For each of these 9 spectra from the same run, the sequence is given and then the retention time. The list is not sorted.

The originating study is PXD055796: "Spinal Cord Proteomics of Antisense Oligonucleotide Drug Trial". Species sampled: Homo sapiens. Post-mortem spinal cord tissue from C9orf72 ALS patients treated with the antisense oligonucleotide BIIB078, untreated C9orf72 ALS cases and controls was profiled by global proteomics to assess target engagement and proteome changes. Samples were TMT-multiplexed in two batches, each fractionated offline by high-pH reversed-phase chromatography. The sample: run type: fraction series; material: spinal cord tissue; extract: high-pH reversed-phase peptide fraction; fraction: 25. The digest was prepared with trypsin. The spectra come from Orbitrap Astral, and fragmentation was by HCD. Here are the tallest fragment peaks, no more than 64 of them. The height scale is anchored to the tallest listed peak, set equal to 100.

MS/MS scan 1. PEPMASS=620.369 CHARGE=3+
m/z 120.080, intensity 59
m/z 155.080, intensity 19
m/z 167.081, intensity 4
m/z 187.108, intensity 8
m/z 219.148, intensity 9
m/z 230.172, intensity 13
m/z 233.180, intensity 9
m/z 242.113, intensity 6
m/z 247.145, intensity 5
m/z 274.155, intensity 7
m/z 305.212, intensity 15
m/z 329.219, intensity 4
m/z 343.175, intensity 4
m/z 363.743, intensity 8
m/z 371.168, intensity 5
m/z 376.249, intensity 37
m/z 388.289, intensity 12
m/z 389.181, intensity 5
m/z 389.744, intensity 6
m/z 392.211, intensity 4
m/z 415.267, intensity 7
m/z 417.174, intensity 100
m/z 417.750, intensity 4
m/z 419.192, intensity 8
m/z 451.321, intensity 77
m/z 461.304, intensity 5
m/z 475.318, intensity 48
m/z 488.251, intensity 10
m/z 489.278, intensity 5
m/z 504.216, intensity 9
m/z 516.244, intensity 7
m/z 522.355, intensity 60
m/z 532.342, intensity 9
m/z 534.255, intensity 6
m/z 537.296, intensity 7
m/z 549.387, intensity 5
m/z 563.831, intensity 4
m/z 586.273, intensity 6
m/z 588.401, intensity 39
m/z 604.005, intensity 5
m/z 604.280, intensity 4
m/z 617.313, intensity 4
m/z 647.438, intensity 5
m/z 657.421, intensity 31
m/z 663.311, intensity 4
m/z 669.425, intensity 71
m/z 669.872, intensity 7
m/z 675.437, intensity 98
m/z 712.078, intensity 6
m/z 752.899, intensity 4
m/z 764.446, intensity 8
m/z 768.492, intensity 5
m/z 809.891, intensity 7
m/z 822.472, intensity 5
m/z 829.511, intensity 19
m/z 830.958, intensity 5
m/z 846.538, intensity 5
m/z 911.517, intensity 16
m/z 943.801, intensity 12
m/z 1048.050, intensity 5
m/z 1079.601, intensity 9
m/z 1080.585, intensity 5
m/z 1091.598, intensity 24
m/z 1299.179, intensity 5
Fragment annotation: 451.32 y1 +K(+304.21), 522.36 y2 +A, 669.43 y3 +F, 768.49 y4 +V, 376.25 b1 +(+304.21)-A, 475.32 b2 +V, 588.40 b3 +I, 675.44 b4 +S, 829.51 b6 +PG, 1091.60 b8 +FD, 657.42 b4-H2O, 647.44 a4, 155.08 int(PG), 219.15 int(VF-CO), 242.11 int(SPG), 247.15 int(VF), 389.18 int(SPGF), 417.17 int(PGFD), 419.19 int(GFDV), 516.24 int(PGFDV), 663.31 int(PGFDVF), 120.08 imm. F, 305.21 tag ion
Putative peptide: (+304.21)-AVISPGFDVFAK(+304.21)
Assignment confidence: 0.99
RT (min): 12.8

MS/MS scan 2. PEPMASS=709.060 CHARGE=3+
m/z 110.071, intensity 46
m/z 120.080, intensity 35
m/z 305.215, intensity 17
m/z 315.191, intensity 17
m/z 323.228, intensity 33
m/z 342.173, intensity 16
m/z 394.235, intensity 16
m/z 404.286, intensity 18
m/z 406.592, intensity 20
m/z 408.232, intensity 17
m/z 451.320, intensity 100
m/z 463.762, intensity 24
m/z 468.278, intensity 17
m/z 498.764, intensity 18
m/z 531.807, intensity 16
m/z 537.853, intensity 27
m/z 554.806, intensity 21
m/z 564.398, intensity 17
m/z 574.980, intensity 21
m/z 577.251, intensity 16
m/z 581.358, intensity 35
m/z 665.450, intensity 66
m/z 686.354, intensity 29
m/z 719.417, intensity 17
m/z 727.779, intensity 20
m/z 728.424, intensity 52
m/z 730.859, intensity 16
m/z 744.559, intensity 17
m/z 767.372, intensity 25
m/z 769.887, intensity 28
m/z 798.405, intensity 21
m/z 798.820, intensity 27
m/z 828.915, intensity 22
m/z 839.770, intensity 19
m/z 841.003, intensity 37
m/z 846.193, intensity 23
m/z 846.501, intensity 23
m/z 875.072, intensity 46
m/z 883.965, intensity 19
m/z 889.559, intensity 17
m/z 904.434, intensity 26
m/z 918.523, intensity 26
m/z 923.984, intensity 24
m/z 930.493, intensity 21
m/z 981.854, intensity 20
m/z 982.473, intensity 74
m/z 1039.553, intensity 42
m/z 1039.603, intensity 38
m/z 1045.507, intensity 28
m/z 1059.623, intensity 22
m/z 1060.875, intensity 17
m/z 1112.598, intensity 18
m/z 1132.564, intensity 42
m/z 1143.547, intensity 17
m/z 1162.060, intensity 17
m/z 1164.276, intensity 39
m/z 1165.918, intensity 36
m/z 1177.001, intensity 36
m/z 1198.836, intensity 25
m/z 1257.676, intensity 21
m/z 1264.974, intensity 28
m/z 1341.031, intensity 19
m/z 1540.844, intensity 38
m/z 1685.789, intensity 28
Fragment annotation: 451.32 y1 +K(+304.21), 564.40 y2 +I, 665.45 y3 +T, 468.28 b1 +(+304.21)-Y, 581.36 b2 +I, 728.42 b3 +F, 930.49 b5 +SD, 1045.51 b6 +D, 1132.56 b7 +S, 889.56 y5-NH3, 120.08 imm. F, 305.22 tag ion
Putative peptide: (+304.21)-YIFSDDSSQLTIK(+304.21)
Assignment confidence: 0.99
RT (min): 11.0

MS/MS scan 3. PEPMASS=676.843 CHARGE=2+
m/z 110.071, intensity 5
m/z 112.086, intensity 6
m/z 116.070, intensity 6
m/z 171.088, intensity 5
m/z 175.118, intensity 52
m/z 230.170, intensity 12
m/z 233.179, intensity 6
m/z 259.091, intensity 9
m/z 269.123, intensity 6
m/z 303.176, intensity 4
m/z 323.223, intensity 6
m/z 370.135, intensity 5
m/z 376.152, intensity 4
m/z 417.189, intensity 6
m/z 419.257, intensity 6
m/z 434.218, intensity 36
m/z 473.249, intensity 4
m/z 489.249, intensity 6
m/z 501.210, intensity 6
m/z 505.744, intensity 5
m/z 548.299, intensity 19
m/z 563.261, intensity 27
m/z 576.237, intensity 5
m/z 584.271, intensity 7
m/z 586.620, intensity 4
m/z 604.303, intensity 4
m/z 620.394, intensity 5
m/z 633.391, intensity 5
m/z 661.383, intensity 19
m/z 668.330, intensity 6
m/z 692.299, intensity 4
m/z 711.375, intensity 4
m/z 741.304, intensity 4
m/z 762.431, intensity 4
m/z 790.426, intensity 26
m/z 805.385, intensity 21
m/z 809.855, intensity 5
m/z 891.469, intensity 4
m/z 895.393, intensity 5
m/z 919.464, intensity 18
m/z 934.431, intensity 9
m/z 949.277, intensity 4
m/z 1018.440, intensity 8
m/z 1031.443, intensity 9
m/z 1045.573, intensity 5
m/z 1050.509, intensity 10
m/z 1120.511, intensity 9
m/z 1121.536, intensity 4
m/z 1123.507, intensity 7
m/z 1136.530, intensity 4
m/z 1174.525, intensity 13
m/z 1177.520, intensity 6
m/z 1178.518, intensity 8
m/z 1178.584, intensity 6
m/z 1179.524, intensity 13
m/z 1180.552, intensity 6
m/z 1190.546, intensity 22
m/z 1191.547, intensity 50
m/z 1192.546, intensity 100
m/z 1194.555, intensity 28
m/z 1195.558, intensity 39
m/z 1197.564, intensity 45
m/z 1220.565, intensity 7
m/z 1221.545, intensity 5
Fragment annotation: 175.12 y1 +R, 303.18 y2 +Q, 434.22 y3 +M, 563.26 y4 +E, 692.30 y5 +E, 805.39 y6 +L, 934.43 y7 +E, 419.26 b1 +(+304.21)-N, 548.30 b2 +E, 661.38 b3 +L, 790.43 b4 +E, 919.46 b5 +E, 1050.51 b6 +M, 417.19 y3-NH3, 633.39 a3, 762.43 a4, 891.47 a5, 668.33 p-NH3²⁺, 112.09 imm. R-NH3
Putative peptide: (+304.21)-NELEEMQR
Assignment confidence: 0.99
RT (min): 2.4

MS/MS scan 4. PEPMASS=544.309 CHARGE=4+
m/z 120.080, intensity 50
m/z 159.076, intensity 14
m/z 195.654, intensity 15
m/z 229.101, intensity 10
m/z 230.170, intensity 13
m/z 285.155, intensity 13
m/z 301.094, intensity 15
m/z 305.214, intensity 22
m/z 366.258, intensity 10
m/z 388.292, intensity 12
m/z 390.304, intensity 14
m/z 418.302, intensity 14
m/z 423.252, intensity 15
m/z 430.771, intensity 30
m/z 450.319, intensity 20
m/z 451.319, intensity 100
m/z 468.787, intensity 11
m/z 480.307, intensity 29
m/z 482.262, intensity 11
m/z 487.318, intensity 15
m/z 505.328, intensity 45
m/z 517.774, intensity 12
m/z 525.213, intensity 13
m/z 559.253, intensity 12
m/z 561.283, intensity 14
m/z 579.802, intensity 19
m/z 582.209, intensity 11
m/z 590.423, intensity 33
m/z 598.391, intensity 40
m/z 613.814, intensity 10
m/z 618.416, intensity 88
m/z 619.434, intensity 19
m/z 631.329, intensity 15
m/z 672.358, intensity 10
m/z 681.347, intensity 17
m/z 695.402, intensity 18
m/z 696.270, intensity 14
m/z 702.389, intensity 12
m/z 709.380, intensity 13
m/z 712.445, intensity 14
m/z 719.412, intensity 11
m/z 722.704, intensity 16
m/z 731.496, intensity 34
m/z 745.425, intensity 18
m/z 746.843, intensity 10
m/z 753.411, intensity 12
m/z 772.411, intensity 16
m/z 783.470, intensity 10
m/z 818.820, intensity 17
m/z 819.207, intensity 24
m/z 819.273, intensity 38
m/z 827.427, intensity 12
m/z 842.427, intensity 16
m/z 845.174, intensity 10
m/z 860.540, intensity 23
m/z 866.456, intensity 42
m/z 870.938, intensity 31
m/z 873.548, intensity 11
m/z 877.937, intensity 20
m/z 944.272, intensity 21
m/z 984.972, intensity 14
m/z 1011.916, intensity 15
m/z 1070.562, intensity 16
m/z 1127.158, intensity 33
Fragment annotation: 451.32 y1 +K(+304.21), 598.39 y2 +F, 712.45 y3 +N, 783.47 y4 +A, 579.80 y8²⁺, 418.30 b1 +(+304.21)-L, 505.33 b2 +S, 618.42 b3 +L, 731.50 b4 +L, 860.54 b5 +E, 695.40 y3-NH3, 487.32 b2-H2O, 390.30 a1, 590.42 a3, 120.08 imm. F, 305.21 tag ion
Putative peptide: (+304.21)-LSLLEVGC(+57.02)GTGANFK(+304.21)
Assignment confidence: 0.99
RT (min): 12.3

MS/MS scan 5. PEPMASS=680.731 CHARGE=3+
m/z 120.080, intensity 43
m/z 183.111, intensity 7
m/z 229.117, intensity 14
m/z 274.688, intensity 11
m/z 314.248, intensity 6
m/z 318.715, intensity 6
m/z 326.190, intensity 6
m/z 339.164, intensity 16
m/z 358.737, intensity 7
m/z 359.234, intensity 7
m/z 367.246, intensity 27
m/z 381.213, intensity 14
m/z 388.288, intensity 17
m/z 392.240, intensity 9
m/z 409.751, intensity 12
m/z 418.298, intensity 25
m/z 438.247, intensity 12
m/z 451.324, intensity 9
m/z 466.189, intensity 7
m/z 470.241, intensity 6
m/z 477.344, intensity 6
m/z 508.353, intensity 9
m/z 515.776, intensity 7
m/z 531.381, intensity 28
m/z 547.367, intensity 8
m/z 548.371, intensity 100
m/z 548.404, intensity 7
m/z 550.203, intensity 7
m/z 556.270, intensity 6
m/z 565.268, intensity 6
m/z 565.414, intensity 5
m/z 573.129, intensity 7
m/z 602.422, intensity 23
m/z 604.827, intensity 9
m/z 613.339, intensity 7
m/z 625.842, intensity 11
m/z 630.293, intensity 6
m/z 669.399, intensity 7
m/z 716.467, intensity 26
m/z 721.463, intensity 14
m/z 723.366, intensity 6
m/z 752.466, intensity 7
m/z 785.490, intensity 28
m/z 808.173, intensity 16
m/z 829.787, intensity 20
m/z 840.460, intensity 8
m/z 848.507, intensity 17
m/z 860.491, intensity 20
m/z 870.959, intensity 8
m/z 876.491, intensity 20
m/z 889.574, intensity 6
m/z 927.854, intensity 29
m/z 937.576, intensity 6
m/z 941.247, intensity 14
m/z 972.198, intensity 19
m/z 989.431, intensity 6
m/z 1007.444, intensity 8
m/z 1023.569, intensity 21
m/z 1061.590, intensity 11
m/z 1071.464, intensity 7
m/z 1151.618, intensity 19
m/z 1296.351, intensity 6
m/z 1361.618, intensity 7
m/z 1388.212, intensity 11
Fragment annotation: 451.32 y1 +K(+304.21), 548.37 y2 +P, 274.69 y2²⁺, 889.57 y5 +VEI, 418.30 b1 +(+304.21)-L, 531.38 b2 +L, 602.42 b3 +A, 716.47 b4 +N, 876.49 b5 +C(+57.02), 1023.57 b6 +F, 1151.62 b7 +Q, 120.08 imm. F
Putative peptide: (+304.21)-LLANC(+57.02)FQVEIPK(+304.21)
Assignment confidence: 0.99
RT (min): 13.0

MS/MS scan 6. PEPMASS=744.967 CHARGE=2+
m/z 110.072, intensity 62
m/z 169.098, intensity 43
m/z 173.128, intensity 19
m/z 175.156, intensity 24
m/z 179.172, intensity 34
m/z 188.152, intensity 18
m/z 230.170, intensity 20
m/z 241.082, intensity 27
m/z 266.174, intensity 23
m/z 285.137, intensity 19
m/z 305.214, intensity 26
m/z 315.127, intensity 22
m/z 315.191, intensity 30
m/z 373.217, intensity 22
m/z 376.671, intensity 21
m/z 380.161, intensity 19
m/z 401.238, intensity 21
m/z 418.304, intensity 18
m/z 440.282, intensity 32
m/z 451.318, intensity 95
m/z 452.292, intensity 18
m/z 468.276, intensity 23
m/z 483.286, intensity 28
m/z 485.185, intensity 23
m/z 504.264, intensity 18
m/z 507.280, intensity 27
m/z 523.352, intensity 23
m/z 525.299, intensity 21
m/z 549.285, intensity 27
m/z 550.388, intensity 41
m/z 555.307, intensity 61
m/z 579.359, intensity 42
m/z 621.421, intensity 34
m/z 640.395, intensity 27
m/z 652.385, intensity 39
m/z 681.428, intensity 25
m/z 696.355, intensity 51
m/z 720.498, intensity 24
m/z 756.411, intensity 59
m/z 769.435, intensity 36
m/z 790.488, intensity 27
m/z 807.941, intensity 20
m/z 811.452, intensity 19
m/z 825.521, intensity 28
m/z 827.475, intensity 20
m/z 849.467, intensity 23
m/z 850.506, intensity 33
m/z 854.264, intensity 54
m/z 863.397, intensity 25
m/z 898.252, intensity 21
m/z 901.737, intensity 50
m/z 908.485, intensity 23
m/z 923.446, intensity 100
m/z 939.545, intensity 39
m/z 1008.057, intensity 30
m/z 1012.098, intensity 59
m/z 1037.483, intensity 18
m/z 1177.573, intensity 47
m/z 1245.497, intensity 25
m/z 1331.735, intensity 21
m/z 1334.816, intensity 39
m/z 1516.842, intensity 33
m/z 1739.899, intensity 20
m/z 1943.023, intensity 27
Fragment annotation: 451.32 y1 +K(+304.21), 550.39 y2 +V, 621.42 y3 +A, 720.50 y4 +V, 468.28 b1 +(+304.21)-Y, 555.31 b2 +S, 769.44 b4 +LT, 939.55 b6 +VA, 850.51 b5-H2O, 440.28 a1, 640.40 a3, 401.24 int(SLTV), 305.21 tag ion
Putative peptide: (+304.21)-YSLTVAVK(+304.21)
Assignment confidence: 0.99
RT (min): 7.5

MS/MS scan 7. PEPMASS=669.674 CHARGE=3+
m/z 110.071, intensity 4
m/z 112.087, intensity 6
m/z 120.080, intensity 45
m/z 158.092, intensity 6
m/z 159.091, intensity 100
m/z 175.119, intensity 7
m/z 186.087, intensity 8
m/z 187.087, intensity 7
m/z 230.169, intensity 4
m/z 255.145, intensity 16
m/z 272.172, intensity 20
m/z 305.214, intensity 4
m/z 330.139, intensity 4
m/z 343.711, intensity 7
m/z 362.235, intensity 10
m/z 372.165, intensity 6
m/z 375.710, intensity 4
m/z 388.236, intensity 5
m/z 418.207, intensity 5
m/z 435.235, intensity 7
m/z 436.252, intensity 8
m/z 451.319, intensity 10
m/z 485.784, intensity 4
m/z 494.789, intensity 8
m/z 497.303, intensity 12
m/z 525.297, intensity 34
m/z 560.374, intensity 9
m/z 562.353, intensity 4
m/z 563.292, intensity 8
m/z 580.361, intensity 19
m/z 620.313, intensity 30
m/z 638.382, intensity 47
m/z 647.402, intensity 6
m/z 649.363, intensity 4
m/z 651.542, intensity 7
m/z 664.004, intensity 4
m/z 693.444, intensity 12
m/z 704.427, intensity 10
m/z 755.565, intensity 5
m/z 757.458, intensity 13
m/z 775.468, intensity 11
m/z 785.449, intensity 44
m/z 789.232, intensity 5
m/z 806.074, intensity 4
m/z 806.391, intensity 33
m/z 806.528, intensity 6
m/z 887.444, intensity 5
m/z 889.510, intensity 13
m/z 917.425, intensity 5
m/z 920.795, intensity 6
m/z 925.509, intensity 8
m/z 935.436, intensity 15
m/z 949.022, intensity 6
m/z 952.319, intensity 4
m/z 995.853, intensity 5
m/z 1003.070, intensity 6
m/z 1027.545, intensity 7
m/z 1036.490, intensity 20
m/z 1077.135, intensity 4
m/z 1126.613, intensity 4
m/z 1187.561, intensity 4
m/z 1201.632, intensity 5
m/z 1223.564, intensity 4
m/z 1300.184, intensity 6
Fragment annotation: 175.12 y1 +R, 272.17 y2 +P, 435.24 y3 +Y, 563.29 y4 +Q, 620.31 y5 +G, 806.39 y6 +W, 935.44 y7 +E, 1036.49 y8 +T, 362.24 b1 +(+304.21)-G, 525.30 b2 +Y, 638.38 b3 +L, 785.45 b4 +F, 1201.63 b7 +WTE, 158.09 y1-NH3, 255.15 y2-NH3, 418.21 y3-NH3, 917.43 y7-H2O, 497.30 a2, 757.46 a4, 664.00 p-NH3³⁺, 186.09 int(GQ), 372.17 int(WGQ), 112.09 imm. R-NH3, 120.08 imm. F, 159.09 imm. W, 305.21 tag ion
Putative peptide: (+304.21)-GYLFWTEWGQYPR
Assignment confidence: 0.99
Likely co-fragmented peptide: (+304.21)-AALSGANVLTLIEK(+304.21) (3+, m/z 670.08): 451.32 y1, 560.37 b3, 580.36 y2, 647.40 b4, 693.44 y3, 704.43 b5, 806.53 y4, 889.51 b7
RT (min): 13.8

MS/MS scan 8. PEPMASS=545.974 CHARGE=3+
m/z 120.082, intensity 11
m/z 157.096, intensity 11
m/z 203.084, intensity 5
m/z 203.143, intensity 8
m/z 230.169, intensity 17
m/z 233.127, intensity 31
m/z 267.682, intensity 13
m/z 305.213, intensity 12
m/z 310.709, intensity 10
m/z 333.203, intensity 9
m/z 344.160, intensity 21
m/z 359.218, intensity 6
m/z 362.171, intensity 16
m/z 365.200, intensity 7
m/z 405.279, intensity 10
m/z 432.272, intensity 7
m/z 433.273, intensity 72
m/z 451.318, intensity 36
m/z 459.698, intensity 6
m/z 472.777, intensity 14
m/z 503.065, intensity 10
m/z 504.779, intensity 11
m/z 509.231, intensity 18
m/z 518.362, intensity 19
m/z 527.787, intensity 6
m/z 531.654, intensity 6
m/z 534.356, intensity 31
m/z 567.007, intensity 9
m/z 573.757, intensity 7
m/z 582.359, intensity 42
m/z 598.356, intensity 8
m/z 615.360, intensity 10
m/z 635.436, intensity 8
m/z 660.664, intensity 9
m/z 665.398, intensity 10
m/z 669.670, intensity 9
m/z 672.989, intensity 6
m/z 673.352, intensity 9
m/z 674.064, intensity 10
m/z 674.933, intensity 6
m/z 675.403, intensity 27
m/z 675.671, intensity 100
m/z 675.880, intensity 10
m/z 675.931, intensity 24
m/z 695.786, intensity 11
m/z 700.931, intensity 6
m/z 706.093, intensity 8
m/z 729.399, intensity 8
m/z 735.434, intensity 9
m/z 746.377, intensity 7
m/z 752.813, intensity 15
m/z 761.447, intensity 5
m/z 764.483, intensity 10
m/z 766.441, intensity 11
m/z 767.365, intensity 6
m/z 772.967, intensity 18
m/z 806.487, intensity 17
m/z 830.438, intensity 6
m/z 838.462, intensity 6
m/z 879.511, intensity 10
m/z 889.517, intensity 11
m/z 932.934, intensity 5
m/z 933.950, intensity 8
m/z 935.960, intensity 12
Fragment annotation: 451.32 y1 +K(+304.21), 582.36 y2 +M, 729.40 y3 +M(+15.99), 365.20 y3²⁺, 830.44 y4 +T, 433.27 b1 +(+304.21)-Q, 665.40 y3-CH4SO, 333.20 y3-CH4SO²⁺, 766.44 y4-CH4SO, 889.52 b5-H2O, 405.28 a1, 518.36 a2, 344.16 int(PYT-H2O), 362.17 int(PYT), 305.21 tag ion
Putative peptide: (+304.21)-QIPYTM(+15.99)MK(+304.21)
Assignment confidence: 0.85
Next best: (+304.21)-QIPYTMM(+15.99)K(+304.21), 0.10
RT (min): 5.9

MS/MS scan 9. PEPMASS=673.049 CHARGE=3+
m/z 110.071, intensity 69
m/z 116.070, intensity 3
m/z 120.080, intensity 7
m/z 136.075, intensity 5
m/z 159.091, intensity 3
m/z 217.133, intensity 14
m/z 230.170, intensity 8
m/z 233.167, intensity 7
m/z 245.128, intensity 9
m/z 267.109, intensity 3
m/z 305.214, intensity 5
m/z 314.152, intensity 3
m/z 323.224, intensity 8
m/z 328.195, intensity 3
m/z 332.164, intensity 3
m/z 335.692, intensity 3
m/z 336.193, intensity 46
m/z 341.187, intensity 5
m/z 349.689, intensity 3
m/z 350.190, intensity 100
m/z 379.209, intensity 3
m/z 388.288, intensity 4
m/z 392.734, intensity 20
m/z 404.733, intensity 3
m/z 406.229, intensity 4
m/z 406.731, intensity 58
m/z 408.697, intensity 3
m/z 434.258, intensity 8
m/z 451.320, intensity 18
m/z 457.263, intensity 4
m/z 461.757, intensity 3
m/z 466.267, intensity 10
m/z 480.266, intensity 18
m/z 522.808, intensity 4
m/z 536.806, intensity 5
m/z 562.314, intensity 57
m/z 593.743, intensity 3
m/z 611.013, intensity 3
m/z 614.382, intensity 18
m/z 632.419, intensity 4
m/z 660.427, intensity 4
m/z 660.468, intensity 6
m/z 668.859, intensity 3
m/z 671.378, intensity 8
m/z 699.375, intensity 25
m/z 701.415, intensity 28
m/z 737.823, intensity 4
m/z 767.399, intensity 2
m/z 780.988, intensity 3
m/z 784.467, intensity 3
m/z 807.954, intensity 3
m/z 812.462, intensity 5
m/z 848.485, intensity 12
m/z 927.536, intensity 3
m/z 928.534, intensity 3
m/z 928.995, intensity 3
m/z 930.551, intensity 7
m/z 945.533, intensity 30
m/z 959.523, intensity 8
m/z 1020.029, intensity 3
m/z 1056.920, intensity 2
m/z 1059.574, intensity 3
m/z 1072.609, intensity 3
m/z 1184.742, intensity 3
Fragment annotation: 451.32 y1 +K(+304.21), 614.38 y2 +Y, 701.42 y3 +S, 848.49 y4 +F, 945.53 y5 +P, 434.26 b1 +(+304.21)-E, 562.31 b2 +Q, 699.38 b3 +H, 350.19 b3²⁺, 812.46 b4 +L, 406.73 b4²⁺, 959.52 b5 +F, 480.27 b5²⁺, 1072.61 b6 +L, 536.81 b6²⁺, 927.54 y5-H2O, 341.19 b3-H2O²⁺, 671.38 a3, 784.47 a4, 217.13 int(PF-CO), 245.13 int(PF), 379.21 int(QHL), 110.07 imm. H, 120.08 imm. F, 136.08 imm. Y, 305.21 tag ion, 928.53 y5-H2O iso1
Putative peptide: (+304.21)-EQHLFLPFSYK(+304.21)
Assignment confidence: 0.99
RT (min): 10.3